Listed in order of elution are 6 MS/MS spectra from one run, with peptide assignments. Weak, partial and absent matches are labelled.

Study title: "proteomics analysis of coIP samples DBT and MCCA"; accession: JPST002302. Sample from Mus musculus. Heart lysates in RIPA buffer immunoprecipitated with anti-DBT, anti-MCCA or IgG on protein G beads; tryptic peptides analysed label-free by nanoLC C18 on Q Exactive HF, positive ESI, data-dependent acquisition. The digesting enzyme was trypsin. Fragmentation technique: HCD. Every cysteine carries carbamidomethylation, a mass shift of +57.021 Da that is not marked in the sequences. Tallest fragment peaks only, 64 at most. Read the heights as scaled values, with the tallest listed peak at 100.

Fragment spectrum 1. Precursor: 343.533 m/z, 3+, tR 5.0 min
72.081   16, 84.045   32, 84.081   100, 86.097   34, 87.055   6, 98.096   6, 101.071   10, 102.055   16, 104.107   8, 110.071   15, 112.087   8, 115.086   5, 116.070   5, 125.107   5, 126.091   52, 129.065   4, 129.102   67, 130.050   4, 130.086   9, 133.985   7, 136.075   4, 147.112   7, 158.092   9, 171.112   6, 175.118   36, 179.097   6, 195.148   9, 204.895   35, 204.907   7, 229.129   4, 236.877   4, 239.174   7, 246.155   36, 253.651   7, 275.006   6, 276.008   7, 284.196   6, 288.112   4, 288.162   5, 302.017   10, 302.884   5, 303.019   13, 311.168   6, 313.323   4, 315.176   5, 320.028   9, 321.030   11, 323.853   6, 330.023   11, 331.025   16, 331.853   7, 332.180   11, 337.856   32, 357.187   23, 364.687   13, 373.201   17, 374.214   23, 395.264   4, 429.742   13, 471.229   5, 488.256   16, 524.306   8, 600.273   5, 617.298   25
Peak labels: 175.118 [y1], 246.155 [y2], 374.214 [y3], 488.256 [y4], 617.298 [y5], 373.201 [y6^2], 429.742 [y7^2], 171.112 [b1], 284.196 [b2], 158.092 [y1-NH3], 229.129 [y2-NH3], 357.187 [y3-NH3], 179.097 [y3-NH3^2], 471.229 [y4-NH3], 600.273 [y5-NH3], 364.687 [y6-NH3^2], 395.264 [b3-NH3], 524.306 [b4-NH3], 337.856 [p-NH3^3], 84.045 [immonium E-H2O], 84.081 [immonium K-NH3], 86.097 [immonium L/I], 87.055 [immonium N], 101.071 [immonium Q], 102.055 [immonium E], 112.087 [immonium R-NH3]
Top hit: [Acetyl]-KLKENQAR
Certainty: highly likely, 90%
Not ruled out: -

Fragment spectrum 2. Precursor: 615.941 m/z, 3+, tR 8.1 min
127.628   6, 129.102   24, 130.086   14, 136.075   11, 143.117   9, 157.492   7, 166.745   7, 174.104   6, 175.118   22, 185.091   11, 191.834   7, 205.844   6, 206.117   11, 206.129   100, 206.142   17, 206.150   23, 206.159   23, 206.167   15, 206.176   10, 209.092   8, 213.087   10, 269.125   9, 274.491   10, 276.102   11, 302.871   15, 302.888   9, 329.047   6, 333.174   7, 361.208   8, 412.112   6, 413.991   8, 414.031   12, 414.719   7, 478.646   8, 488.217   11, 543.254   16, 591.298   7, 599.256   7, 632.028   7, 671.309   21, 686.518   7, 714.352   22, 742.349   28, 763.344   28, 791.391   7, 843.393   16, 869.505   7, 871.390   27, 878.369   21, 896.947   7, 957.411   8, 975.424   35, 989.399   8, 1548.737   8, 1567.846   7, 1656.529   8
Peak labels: 333.174 [y3], 763.344 [y7], 878.369 [y8], 975.424 [y9], 488.217 [y9^2], 543.254 [b4], 671.309 [b5], 742.349 [b6], 871.390 [b7], 129.102 [y1-H2O], 130.086 [y1-NH3], 957.411 [y9-H2O], 714.352 [a6], 843.393 [a7]
Top hit: QREEQAEPDGTEE[Methyl]ADK
Certainty: less likely, 20%
Not ruled out: QREEQAEPDGTE[Methyl]EADK, less likely, 15%
These differ only in where the modification sits.

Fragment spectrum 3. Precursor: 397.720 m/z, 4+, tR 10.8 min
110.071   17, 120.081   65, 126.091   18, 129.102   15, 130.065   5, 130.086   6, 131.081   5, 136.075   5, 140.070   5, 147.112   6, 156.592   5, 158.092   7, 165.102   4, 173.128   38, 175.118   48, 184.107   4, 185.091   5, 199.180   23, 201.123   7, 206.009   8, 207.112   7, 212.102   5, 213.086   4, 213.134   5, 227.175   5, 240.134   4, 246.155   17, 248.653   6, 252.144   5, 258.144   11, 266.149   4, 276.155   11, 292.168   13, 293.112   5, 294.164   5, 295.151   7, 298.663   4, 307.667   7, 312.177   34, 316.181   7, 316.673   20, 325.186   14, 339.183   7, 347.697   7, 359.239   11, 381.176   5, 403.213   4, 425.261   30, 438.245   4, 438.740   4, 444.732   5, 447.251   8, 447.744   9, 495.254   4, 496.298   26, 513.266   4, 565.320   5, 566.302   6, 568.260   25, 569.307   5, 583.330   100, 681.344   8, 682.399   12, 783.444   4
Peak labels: 175.118 [y1], 312.177 [y2], 156.592 [y2^2], 425.261 [y3], 213.134 [y3^2], 496.298 [y4], 248.653 [y4^2], 583.330 [y5], 292.168 [y5^2], 682.399 [y6], 783.444 [y7], 339.183 [b6^2], 403.213 [b7^2], 158.092 [y1-NH3], 294.164 [y2-H2O], 295.151 [y2-NH3], 565.320 [y5-H2O], 566.302 [y5-NH3], 447.251 [y8-H2O^2], 447.744 [y8-NH3^2], 513.266 [b5-NH3], 444.732 [b8-H2O^2], 173.128 [int TV-CO], 201.123 [int TV], 240.134 [int VSA-H2O], 258.144 [int VSA], 110.071 [immonium H], 120.081 [immonium F]
Top hit: [Acetyl]-KKGSSFQTVSALHR
Certainty: more likely than not, 80%
Not ruled out: KK[Acetyl]GSSFQTVSALHR, less likely, 5%
These differ only in where the modification sits.

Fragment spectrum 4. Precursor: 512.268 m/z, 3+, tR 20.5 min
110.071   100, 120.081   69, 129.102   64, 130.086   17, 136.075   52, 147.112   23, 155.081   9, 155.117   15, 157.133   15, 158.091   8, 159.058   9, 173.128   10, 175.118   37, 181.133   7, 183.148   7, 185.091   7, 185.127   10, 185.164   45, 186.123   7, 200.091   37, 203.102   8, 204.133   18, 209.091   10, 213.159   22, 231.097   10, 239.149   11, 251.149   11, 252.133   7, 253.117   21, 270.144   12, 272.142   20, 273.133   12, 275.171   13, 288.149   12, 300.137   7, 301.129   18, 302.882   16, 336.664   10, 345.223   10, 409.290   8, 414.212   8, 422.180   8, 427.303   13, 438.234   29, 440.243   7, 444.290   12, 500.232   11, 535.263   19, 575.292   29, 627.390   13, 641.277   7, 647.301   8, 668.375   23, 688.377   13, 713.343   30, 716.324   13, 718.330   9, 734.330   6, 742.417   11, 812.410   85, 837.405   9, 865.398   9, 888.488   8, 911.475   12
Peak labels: 147.112 [y1], 204.133 [y2], 275.171 [y3], 438.234 [y4], 575.292 [y5], 288.149 [y5^2], 688.377 [y6], 888.488 [y8], 270.144 [b2], 500.232 [b4], 647.301 [b5], 734.330 [b6], 129.102 [y1-H2O], 130.086 [y1-NH3], 186.123 [y2-H2O], 252.133 [b2-H2O], 253.117 [b2-NH3], 716.324 [b6-H2O], 414.212 [int IHY], 110.071 [immonium H], 120.081 [immonium F], 136.075 [immonium Y]
Top hit: [Delta:H(2)C(2)]-DKTEFSIIHYAGK
Certainty: more likely than not, 65%
Not ruled out: -

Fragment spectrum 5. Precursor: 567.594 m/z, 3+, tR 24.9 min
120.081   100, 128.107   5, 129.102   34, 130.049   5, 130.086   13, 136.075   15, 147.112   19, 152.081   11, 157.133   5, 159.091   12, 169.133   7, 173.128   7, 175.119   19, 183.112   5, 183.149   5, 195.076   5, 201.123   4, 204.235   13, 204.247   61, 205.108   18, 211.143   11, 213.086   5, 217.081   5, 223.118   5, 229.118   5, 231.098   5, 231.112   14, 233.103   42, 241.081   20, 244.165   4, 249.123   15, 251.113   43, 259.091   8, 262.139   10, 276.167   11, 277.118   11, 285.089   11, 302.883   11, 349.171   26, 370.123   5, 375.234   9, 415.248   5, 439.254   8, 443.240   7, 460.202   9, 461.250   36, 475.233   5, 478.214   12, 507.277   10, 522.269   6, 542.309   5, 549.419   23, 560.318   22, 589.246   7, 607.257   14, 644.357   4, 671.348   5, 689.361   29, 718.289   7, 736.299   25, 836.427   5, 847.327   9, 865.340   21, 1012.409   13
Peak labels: 147.112 [y1], 262.139 [y2], 349.171 [y3], 478.214 [y4], 607.257 [y5], 736.299 [y6], 865.340 [y7], 1012.409 [y8], 251.113 [b2], 461.250 [b4], 560.318 [b5], 689.361 [b6], 836.427 [b7], 129.102 [y1-H2O], 130.086 [y1-NH3], 460.202 [y4-H2O], 231.098 [y4-NH3^2], 589.246 [y5-H2O], 718.289 [y6-H2O], 847.327 [y7-H2O], 233.103 [b2-H2O], 443.240 [b4-H2O], 542.309 [b5-H2O], 671.348 [b6-H2O], 152.081 [a1], 223.118 [a2], 183.149 [int PL-CO], 201.123 [int VE-CO], 211.143 [int PL], 217.081 [int ES], 229.118 [int VE], 241.081 [int EE-H2O], 249.123 [int EF-CO], 259.091 [int EE], 277.118 [int EF], 439.254 [int PLVE], 120.081 [immonium F]
Top hit: [Acetyl]-HAPLVEFEEEESDK
Certainty: highly likely, 85%
Not ruled out: -

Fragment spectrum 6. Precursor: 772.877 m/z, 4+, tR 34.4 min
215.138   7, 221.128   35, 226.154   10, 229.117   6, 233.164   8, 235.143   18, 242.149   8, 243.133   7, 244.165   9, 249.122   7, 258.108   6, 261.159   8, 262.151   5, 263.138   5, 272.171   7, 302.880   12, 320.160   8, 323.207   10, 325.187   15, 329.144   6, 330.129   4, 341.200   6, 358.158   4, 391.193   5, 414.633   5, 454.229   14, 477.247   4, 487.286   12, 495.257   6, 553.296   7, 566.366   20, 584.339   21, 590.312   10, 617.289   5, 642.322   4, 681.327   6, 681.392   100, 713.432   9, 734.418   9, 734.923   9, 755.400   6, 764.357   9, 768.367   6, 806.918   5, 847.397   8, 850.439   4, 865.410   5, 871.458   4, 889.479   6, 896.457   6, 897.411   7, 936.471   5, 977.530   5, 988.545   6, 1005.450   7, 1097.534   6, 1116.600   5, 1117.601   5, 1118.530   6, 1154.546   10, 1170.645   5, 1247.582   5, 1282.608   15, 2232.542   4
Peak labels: 487.286 [y4], 584.339 [y5], 681.392 [y6], 341.200 [y6^2], 1170.645 [y10], 249.122 [b2], 865.410 [b7], 235.143 [y4-H2O^2], 847.397 [b7-H2O], 221.128 [a2], 768.367 [p-NH3^4], 323.207 [int PPK], 325.187 [int PVQ], 358.158 [int LED], 454.229 [int PVQE], 617.289 [int PVQEY], 764.357 [int PVQEYF]
Top hit: TFPVQEYFLEDCIQM[Oxidation]TQFIPPPKDK with an M+1 precursor
Certainty: highly likely, 90%
Not ruled out: -